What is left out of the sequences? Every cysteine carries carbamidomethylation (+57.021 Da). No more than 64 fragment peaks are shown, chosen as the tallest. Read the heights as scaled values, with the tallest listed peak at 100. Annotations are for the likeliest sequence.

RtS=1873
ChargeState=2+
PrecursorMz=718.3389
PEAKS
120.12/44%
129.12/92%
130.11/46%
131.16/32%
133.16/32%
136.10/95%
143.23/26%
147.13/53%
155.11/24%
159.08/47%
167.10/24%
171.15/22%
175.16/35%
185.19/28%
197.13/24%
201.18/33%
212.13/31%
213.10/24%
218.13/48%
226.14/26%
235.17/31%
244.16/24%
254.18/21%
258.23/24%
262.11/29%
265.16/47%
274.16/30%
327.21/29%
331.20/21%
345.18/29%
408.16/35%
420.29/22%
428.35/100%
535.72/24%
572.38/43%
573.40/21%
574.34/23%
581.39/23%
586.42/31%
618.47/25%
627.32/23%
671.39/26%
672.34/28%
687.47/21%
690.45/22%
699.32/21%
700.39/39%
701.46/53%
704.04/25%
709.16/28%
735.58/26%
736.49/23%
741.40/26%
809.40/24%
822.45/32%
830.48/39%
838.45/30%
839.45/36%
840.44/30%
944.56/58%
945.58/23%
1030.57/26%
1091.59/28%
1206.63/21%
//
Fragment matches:
mz,ion
147.13,y(1) +K
218.13,y(2) +A
331.20,y(3) +L
428.35,y(4) +P
586.42,y(6) +GT
701.46,y(7) +D
830.48,y(8) +E
944.56,y(9) +N
1091.59,y(10) +F
1206.63,y(11) +D
159.08,b(2) +AS
345.18,b(4) +AD
129.12,y(1)-H2O
201.18,y(2)-NH3
212.13,b(3)-H2O
327.21,b(4)-H2O
120.12,imm F
945.58,y(9) isotope
Proposed peptides:
* ASADFNEDGTPLAK | very strong
PTMs: none | Molecular formula: C61H94N16O24 | Calculated monoisotopic mass: 1434.6627 Da | Mass error: +0.4 ppm | Intensity explained: 37% | Cleavages seen: 11 of 13 | From protein: Glycine N-methyltransferase (A0A913XBK0) | Position in protein: 229-242 | Species: Exaiptasia diaphana | Precursor neutral mass: 1434.663 Da | Order not shown by the fragments: A1-S2, G9-T10

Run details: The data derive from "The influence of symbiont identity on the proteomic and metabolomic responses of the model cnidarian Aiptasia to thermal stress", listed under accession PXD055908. Species sampled: Exaiptasia diaphana. Conditions of this sample: material: host tissue fraction (symbionts removed). The proteins underwent trypsin digestion. The peptide ions were fragmented by HCD; the mass spectrometer was Orbitrap Fusion Lumos. Fragment m/z values are accurate only to about 0.5.